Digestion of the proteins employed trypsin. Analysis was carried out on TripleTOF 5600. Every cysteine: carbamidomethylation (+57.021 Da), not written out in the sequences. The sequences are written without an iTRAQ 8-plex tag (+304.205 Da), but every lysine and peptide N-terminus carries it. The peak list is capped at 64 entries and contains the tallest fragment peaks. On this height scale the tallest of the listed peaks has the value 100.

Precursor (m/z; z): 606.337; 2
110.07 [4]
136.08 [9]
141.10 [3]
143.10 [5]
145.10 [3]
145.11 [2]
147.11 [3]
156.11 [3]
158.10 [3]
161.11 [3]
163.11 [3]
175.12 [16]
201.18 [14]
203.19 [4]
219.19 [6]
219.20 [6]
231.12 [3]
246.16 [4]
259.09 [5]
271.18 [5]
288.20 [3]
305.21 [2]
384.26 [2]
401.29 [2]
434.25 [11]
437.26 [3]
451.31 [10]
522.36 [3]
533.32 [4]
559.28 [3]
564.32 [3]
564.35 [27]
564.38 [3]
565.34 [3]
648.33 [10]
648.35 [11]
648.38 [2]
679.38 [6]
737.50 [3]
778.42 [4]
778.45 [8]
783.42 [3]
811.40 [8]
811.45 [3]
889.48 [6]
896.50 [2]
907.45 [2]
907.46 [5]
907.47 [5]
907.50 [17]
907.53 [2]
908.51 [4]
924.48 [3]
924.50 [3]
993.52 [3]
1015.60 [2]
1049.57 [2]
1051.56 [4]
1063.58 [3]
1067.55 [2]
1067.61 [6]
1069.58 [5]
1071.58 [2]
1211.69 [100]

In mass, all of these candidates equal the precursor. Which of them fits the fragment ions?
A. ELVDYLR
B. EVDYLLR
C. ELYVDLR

Option B, EVDYLLR. Looking at matched b and y ions, we get 5 for A, 11 for B and 5 for C.

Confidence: very high
Assigned peaks:
ion	m/z
imm(Y)	136.08
y(1)-NH3	158.10
y(1)	175.12
y(2)-NH3	271.18
y(2)	288.20
tag ion	305.21
y(3)-NH3	384.26
y(3)	401.29
b(1)	434.25
b(2)	533.32
y(4)	564.35
b(3)	648.35
y(5)	679.38
y(6)	778.45
a(4)	783.42
b(4)	811.40
a(5)	896.50
b(5)	924.50
prec	1211.69